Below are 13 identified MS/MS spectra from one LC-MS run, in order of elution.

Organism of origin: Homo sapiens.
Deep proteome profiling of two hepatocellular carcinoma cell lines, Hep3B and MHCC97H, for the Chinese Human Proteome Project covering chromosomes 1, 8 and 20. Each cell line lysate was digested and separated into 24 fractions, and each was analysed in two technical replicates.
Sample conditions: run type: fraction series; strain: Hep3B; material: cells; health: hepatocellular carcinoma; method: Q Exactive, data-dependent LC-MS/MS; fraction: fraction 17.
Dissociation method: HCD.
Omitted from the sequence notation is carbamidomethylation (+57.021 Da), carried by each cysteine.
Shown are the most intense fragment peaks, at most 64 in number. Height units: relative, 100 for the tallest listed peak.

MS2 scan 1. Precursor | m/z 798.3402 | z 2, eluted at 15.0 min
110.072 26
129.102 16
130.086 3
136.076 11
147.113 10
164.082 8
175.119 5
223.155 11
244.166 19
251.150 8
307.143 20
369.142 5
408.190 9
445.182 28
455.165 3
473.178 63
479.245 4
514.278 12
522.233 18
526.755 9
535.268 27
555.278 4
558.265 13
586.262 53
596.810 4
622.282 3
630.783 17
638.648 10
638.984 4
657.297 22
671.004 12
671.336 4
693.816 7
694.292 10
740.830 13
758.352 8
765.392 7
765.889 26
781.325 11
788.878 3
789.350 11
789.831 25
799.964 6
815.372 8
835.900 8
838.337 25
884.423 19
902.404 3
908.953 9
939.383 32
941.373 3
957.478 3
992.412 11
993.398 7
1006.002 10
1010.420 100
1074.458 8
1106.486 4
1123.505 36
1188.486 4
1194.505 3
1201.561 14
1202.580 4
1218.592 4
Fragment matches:
- y1, 147.113
- y2, 307.143
- y3, 408.190
- y4, 522.233
- y6, 694.292
- y7, 781.325
- y8, 838.337
- y9, 939.383
- y10, 1010.420
- y11, 1123.505
- y12++, 630.783
- y14++, 740.830
- b4, 473.178
- b5, 586.262
- b6, 657.297
- b7, 758.352
- b8, 815.372
- b9, 902.404
- b11, 1074.458
- b12, 1188.486
- y1-H2O, 129.102
- y1-NH3, 130.086
- y10-H2O, 992.412
- y10-NH3, 993.398
- y11-NH3, 1106.486
- y12-NH3++, 622.282
- b4-H2O, 455.165
- a4, 445.182
- a5, 558.265
- prec-NH3++, 789.831
- internal-HI-CO, 223.155
- internal-HI, 251.150
- imm(H), 110.072
- imm(Y), 136.076
ID: N[+0.9840]GYHIATGSGDNTCK
Match probability: 99%

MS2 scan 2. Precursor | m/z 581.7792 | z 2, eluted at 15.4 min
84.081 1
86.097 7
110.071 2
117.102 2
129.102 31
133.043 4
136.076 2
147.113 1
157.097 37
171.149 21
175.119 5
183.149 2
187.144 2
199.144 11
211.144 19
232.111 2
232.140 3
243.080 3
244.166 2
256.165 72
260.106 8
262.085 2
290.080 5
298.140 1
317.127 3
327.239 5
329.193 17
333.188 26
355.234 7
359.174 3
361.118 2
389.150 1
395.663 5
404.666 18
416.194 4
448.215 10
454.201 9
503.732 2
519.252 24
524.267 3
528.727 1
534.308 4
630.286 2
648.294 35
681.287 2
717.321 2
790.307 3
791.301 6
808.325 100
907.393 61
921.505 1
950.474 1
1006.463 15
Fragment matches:
- y1, 175.119
- y2, 232.140
- y3, 333.188
- y4, 448.215
- y5, 519.252
- y6, 648.294
- y7, 808.325
- y7++, 404.666
- y8, 907.393
- y8++, 454.201
- y9, 1006.463
- y9++, 503.732
- b2, 157.097
- b3, 256.165
- b4, 355.234
- y6-H2O, 630.286
- y7-H2O, 790.307
- y7-NH3, 791.301
- y7-H2O++, 395.663
- a2, 129.102
- a4, 327.239
- internal-VV-CO, 171.149
- internal-VV, 199.144
- internal-VC-CO, 232.111
- internal-VC, 260.106
- internal-CE-CO, 262.085
- internal-CE, 290.080
- internal-VVC, 359.174
- internal-CEA, 361.118
- internal-VCE, 389.150
- imm(C(cam)), 133.043
ID: GVVVCEADTGR
Match probability: 99%

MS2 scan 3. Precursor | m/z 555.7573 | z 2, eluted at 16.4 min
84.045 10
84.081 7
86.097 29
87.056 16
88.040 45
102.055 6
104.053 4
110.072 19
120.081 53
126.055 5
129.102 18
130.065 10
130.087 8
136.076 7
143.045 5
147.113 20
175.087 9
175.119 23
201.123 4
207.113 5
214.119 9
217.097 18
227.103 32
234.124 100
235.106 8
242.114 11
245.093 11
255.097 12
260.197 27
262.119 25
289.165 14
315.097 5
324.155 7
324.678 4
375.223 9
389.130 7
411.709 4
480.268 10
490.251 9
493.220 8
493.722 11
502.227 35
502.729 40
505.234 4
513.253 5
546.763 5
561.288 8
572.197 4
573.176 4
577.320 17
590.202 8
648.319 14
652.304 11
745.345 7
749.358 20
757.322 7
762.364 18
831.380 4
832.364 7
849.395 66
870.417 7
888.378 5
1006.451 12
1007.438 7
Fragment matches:
- y1, 147.113
- y2, 260.197
- y3, 375.223
- y4, 490.251
- y5, 561.288
- y6, 648.319
- y7, 762.364
- y8, 849.395
- b2, 262.119
- y1-H2O, 129.102
- y1-NH3, 130.087
- y8-H2O, 831.380
- y8-NH3, 832.364
- b2-NH3, 245.093
- a1, 87.056
- a2, 234.124
- internal-FS-CO, 207.113
- internal-FS-H2O, 217.097
- internal-FS, 235.106
- internal-SADD, 389.130
- imm(K-NH3), 84.081
- imm(L/I), 86.097
- imm(D), 88.040
- imm(F), 120.081
ID: NFSNSADDIK
Match probability: 99%

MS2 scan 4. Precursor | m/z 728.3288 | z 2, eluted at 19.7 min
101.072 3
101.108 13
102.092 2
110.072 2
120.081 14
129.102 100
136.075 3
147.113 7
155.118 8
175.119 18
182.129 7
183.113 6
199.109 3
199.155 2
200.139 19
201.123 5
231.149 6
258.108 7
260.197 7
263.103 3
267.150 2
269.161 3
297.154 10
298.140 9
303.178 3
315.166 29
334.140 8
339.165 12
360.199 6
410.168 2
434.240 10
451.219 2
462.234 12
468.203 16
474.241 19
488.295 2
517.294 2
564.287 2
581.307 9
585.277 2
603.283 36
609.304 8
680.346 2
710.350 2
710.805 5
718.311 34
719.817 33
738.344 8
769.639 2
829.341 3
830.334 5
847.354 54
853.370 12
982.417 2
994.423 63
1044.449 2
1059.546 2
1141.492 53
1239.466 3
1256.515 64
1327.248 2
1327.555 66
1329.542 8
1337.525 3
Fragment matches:
- y1, 175.119
- y2, 303.178
- y3, 360.199
- y4, 474.241
- y5, 603.283
- y6, 718.311
- y7, 847.354
- y8, 994.423
- y9, 1141.492
- y10, 1256.515
- y11, 1327.555
- b2, 200.139
- b3, 315.166
- b4, 462.234
- b5, 609.304
- b6, 738.344
- b7, 853.370
- b8, 982.417
- y5-H2O, 585.277
- y7-H2O, 829.341
- y7-NH3, 830.334
- b2-H2O, 182.129
- b2-NH3, 183.113
- b3-H2O, 297.154
- b3-NH3, 298.140
- a1, 101.108
- a4, 434.240
- a5, 581.307
- a6, 710.350
- prec-NH3++, 719.817
- internal-DF, 263.103
- internal-ADF, 334.140
- internal-DFF, 410.168
- imm(Q), 101.072
- imm(F), 120.081
ID: KADFFEDENGQR
Match probability: 99%

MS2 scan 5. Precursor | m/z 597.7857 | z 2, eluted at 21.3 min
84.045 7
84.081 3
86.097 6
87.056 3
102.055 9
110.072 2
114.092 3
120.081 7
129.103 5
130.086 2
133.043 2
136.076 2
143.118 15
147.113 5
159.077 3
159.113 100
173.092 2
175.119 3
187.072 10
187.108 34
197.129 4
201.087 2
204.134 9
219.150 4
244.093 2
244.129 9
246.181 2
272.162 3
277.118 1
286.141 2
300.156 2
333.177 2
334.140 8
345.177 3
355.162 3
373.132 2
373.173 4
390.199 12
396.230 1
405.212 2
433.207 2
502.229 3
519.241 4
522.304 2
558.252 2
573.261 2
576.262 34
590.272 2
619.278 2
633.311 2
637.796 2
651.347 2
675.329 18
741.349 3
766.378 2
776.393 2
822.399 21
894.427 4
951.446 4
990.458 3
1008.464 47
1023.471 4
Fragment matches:
- y1, 147.113
- y2, 204.134
- y3, 333.177
- y4, 390.199
- y5, 519.241
- y6, 576.262
- y7, 675.329
- y8, 822.399
- y9, 951.446
- y10, 1008.464
- b2, 187.108
- b3, 244.129
- b4, 373.173
- y1-H2O, 129.103
- y1-NH3, 130.086
- y6-H2O, 558.252
- y10-H2O, 990.458
- b4-H2O, 355.162
- b5-H2O, 502.229
- a2, 159.113
- a4, 345.177
- internal-GE-CO, 159.077
- internal-GE, 187.072
- internal-GEG, 244.093
- internal-EF, 277.118
- internal-VGE, 286.141
- internal-GEF, 334.140
- internal-VGEF, 433.207
- imm(E-H2O), 84.045
- imm(K-NH3), 84.081
- imm(E), 102.055
- imm(F), 120.081
ID: SVGEFVGEGEGK
Match probability: 99%

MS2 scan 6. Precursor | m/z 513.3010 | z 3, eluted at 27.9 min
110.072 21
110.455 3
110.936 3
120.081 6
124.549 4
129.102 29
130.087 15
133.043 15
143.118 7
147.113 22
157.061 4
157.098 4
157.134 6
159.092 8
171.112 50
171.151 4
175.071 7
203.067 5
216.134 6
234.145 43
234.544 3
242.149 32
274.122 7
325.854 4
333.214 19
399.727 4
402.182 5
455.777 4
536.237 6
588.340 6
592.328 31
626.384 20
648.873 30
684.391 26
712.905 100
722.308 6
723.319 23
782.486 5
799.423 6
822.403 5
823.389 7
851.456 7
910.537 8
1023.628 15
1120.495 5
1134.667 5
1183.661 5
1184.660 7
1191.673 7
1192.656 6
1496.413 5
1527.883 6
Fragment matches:
- y1, 147.113
- y2, 234.145
- y3, 333.214
- y6, 626.384
- y7, 782.486
- y8, 910.537
- y8++, 455.777
- y9, 1023.628
- y10, 1183.661
- y10++, 592.328
- y11++, 648.873
- y12++, 684.391
- y13++, 712.905
- b2, 171.112
- b3, 242.149
- y1-H2O, 129.102
- y1-NH3, 130.087
- y2-H2O, 216.134
- a2, 143.118
- internal-LC, 274.122
- internal-CLQ, 402.182
- imm(C(cam)), 133.043
- y10 isotope, 1184.660
ID: LGALCLQRPPVVSK
Match probability: 99%

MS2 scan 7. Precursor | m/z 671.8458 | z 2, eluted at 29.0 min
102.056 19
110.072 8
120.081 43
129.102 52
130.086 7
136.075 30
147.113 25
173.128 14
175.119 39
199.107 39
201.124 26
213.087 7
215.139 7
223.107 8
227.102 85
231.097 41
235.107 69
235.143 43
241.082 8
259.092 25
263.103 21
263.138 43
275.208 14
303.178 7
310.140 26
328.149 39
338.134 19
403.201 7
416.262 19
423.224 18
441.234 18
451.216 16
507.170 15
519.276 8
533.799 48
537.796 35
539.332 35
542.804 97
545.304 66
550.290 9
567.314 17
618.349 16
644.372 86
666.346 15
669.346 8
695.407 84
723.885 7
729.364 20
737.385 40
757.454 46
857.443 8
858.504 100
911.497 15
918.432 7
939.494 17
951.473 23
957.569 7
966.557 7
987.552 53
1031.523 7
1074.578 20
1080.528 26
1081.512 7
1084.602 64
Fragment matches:
- y1, 175.119
- y2, 303.178
- y3, 416.262
- y4, 545.304
- y5, 644.372
- y6, 757.454
- y7, 858.504
- y8, 987.552
- y9, 1084.602
- y9++, 542.804
- b2, 259.092
- y9-H2O++, 533.799
- b2-H2O, 241.082
- b3-H2O, 338.134
- a1, 102.056
- a2, 231.097
- a3, 328.149
- internal-EP-CO, 199.107
- internal-TL, 215.139
- internal-EP, 227.102
- internal-PETL, 441.234
- internal-PETLVE, 669.346
ID: EEPETLVELQR
Match probability: 99%

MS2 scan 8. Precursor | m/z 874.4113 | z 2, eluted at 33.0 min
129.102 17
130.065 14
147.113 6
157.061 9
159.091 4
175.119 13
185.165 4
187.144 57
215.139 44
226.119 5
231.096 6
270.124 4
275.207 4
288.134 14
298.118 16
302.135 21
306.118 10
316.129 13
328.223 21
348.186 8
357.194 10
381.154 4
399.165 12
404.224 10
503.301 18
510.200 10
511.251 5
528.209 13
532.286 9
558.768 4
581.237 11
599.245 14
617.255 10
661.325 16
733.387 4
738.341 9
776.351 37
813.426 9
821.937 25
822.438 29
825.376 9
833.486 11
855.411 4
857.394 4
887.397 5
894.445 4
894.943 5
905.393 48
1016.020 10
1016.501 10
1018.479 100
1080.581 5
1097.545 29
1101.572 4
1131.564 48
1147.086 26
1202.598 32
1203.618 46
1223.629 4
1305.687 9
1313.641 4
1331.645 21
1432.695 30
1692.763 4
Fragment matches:
- y1, 175.119
- y3, 404.224
- y4, 532.286
- y5, 661.325
- y6, 776.351
- y7, 905.393
- y8, 1018.479
- y9, 1131.564
- y10, 1202.598
- y11, 1331.645
- y12, 1432.695
- b2, 316.129
- b5, 617.255
- y11-H2O, 1313.641
- b2-H2O, 298.118
- b3-H2O, 399.165
- b4-H2O, 528.209
- b5-H2O, 599.245
- a2, 288.134
- internal-TE, 231.096
- internal-TEA, 302.135
- imm(W), 159.091
ID: EWTEAILEDEQTQR
Match probability: 99%

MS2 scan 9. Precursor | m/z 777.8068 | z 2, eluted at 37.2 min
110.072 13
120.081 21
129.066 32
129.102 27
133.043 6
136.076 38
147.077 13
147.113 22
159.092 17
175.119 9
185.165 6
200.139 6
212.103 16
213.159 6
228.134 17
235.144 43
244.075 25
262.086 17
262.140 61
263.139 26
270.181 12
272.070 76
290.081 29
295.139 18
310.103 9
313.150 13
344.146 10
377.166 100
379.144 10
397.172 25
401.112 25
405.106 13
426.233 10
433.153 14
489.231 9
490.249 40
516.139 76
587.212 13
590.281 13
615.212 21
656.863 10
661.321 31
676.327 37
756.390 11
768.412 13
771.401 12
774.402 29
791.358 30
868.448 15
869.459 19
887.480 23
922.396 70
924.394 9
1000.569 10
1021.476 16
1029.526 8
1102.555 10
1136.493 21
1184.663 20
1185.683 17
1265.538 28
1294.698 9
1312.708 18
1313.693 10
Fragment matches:
- y1, 147.113
- y2, 262.140
- y3, 377.166
- y4, 490.249
- y5, 676.327
- y6, 791.358
- y7, 922.396
- y8, 1021.476
- y9, 1136.493
- y10, 1265.538
- b2, 290.081
- y1-H2O, 129.102
- b2-H2O, 272.070
- b3-H2O, 401.112
- b4-H2O, 516.139
- b5-H2O, 615.212
- a2, 262.086
- internal-EDV, 344.146
- internal-CED, 405.106
- internal-MDW, 433.153
- imm(C(cam)), 133.043
- imm(W), 159.092
ID: ECEDVMDWIN[+0.9840]DK
Match probability: 99%

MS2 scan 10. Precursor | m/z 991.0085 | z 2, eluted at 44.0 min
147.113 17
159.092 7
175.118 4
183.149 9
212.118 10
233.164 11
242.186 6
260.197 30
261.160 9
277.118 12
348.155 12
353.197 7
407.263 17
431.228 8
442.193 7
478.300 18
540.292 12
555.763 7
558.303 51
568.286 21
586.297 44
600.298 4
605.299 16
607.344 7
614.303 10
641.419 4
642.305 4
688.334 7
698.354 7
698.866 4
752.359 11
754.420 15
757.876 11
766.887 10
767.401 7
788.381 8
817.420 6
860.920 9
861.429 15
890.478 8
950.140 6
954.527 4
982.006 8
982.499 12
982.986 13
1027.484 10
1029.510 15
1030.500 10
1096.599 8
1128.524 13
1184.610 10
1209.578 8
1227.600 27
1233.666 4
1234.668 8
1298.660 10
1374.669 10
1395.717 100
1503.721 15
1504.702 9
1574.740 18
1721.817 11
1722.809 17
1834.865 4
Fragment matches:
- y1, 147.113
- y2, 260.197
- y3, 407.263
- y4, 478.300
- y5, 607.344
- y6, 754.420
- y8, 954.527
- y10, 1184.610
- y11, 1298.660
- y12, 1395.717
- y12++, 698.354
- y13++, 766.887
- y14++, 817.420
- y15++, 860.920
- b2, 261.160
- b5, 586.297
- b9, 1027.484
- b10, 1128.524
- b11, 1227.600
- b11++, 614.303
- b12, 1374.669
- b13, 1503.721
- b13++, 752.359
- b14, 1574.740
- b15, 1721.817
- y2-H2O, 242.186
- y13-H2O++, 757.876
- b4-H2O, 431.228
- b5-H2O, 568.286
- b10-H2O++, 555.763
- b11-H2O, 1209.578
- b11-H2O++, 605.299
- a2, 233.164
- a5, 558.303
- prec-H2O++, 982.006
- prec-NH3++, 982.499
- internal-FE, 277.118
- internal-FEA, 348.155
- internal-PNTE, 442.193
- internal-PNTETV, 642.305
- y15++ isotope, 861.429
- b15 isotope, 1722.809
ID: FLSTHPNTETVFEAFLK
Match probability: 99%

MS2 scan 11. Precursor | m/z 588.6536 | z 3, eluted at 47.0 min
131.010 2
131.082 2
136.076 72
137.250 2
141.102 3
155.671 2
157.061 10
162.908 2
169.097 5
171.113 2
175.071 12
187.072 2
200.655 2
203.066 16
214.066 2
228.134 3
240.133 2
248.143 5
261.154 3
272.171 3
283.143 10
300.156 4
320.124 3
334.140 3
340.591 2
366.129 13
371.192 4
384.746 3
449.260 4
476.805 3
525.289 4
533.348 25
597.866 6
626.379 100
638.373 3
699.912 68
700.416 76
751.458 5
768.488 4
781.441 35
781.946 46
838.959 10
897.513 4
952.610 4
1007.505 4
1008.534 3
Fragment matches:
- y2, 272.171
- y6, 768.488
- y6++, 384.746
- y8, 952.610
- y8++, 476.805
- y9++, 533.348
- y10++, 597.866
- y11++, 626.379
- y12++, 699.912
- y13++, 781.441
- y14++, 838.959
- b2, 203.066
- b3, 366.129
- y4-NH3, 525.289
- y5-NH3, 638.373
- y6-NH3, 751.458
- a2, 175.071
- internal-GE, 187.072
- internal-LN, 228.134
- internal-GEI, 300.156
- internal-FGE, 334.140
- internal-GEIA, 371.192
- imm(Y), 136.076
- y12++ isotope, 700.416
- y13++ isotope, 781.946
ID: SDYFGEIALLLNRPR
Match probability: 99%

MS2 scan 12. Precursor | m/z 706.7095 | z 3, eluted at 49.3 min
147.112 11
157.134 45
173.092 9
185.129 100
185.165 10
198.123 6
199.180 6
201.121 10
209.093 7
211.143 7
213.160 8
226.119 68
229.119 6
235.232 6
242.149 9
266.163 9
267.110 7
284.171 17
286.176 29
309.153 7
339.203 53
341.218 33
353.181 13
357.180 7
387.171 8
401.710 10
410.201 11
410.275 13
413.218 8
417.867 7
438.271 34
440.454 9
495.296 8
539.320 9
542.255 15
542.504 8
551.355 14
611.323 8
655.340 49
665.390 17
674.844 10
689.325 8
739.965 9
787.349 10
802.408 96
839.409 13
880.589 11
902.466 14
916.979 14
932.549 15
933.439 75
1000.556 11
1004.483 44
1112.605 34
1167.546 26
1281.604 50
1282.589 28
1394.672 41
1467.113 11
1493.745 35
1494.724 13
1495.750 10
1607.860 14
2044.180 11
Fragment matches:
- y1, 147.112
- y2, 284.171
- y3, 413.218
- y4, 542.255
- y5, 655.340
- y6, 802.408
- y6++, 401.710
- y7, 933.439
- y8, 1004.483
- y9, 1167.546
- y10, 1281.604
- y11, 1394.672
- y12, 1493.745
- b2, 185.129
- b3, 286.176
- y2-H2O, 266.163
- y11-NH3++, 689.325
- b9-H2O, 932.549
- a2, 157.134
- internal-AT, 173.092
- internal-IV-CO, 185.165
- internal-PQ-CO, 198.123
- internal-IV, 213.160
- internal-PQ, 226.119
- internal-QI, 242.149
- internal-EH, 267.110
- internal-PQI, 339.203
- internal-QIV, 341.218
- internal-PQIV, 438.271
- internal-PQIVI, 551.355
ID: IATPQIVINYAMFLEEHK as its M+1 isotope
Match probability: 90%

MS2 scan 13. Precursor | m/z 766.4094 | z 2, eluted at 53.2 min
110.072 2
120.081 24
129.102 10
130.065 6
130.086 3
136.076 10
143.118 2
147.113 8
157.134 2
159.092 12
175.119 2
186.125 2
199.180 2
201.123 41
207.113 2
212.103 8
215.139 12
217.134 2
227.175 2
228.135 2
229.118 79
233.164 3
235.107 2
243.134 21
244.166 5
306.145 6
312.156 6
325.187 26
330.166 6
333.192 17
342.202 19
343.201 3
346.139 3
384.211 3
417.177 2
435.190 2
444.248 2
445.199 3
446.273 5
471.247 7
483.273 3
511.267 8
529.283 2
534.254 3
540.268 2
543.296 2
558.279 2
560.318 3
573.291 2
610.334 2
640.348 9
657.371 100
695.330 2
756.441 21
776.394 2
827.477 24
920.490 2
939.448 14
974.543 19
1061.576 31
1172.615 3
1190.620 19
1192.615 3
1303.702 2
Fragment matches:
- y1, 147.113
- y2, 333.192
- y3, 446.273
- y4, 560.318
- y5, 657.371
- y6, 756.441
- y7, 827.477
- y8, 974.543
- y9, 1061.576
- y10, 1190.620
- y11, 1303.702
- b2, 229.118
- b3, 342.202
- b4, 471.247
- b5, 558.279
- y1-H2O, 129.102
- y1-NH3, 130.086
- y4-NH3, 543.296
- y5-NH3, 640.348
- y10-H2O, 1172.615
- b5-H2O, 540.268
- a2, 201.123
- internal-LL-CO, 199.180
- internal-SF-CO, 207.113
- internal-PN, 212.103
- internal-LE-CO, 215.139
- internal-LL, 227.175
- internal-NL, 228.135
- internal-SF, 235.107
- internal-LE, 243.134
- internal-SFA, 306.145
- internal-LES-H2O, 312.156
- internal-PNL, 325.187
- internal-LES, 330.166
- internal-ESFA, 435.190
- internal-PNLW, 511.267
- imm(F), 120.081
- imm(W), 159.092
ID: DLLESFAVPNLWK
Match probability: 99%